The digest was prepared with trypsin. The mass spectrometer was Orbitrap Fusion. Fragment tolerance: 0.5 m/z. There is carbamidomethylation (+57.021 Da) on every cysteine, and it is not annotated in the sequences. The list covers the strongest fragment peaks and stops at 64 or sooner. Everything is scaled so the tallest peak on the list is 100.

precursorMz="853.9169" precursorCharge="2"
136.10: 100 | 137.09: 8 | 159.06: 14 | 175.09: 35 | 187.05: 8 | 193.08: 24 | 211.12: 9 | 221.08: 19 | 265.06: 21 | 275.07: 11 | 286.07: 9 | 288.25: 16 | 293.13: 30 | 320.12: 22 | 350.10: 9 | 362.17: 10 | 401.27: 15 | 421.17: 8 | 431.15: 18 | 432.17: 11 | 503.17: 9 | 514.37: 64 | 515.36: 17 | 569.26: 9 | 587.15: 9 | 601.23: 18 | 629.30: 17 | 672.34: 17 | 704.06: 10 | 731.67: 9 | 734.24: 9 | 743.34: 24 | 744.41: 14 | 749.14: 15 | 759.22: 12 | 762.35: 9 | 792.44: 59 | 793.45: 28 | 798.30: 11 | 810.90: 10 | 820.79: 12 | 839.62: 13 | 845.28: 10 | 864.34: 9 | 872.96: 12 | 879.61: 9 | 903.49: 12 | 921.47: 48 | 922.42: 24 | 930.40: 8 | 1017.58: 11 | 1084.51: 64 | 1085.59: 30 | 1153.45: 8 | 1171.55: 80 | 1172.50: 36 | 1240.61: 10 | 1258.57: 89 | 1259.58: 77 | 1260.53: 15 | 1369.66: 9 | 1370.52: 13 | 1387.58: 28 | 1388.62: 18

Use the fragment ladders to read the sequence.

Precursor m/z = 853.9169, charge = 2+, neutral mass = 1705.819 Da.

y series read C-terminus first; origin at water plus a proton (19.018):
y1 175.09: +156.07 = R
y2 288.25: +113.16 = L/I
y3 401.27: +113.02 = L/I
y4 514.37: +113.10 = L/I
y5 629.30: +114.93 = D
y6 792.44: +163.14 = Y
y7 921.47: +129.03 = E
y8 1084.51: +163.04 = Y
y9 1171.55: +87.04 = S
y10 1258.57: +87.02 = S
y11 1387.58: +129.01 = E
Beyond the last y ion, up to the whole peptide (MH+): 319.25 = a gap that fits R + Y (order open)

Reading, N- to C-terminus: {319.25}ESSYEYDLLLR (unresolved stretches are given as masses). Each L may be isoleucine.

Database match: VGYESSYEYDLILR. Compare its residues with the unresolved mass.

319.25 Da is VGY, whose residues add up to 319.153.
Total: 1705.820 Da calculated, 1705.819 Da from the precursor.

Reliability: confident, 99%
Explained peaks:
175.09,y1
288.25,y2
401.27,y3
514.37,y4
629.30,y5
792.44,y6
921.47,y7
1084.51,y8
1171.55,y9
1258.57,y10
1387.58,y11
320.12,b3
903.49,y7-H2O
1153.45,y9-H2O
1240.61,y10-H2O
1369.66,y11-H2O
431.15,b4-H2O
421.17,a4
136.10,immonium Y
515.36,y4 13C
793.45,y6 13C
922.42,y7 13C
1085.59,y8 13C
1172.50,y9 13C
1259.58,y10 13C
1388.62,y11 13C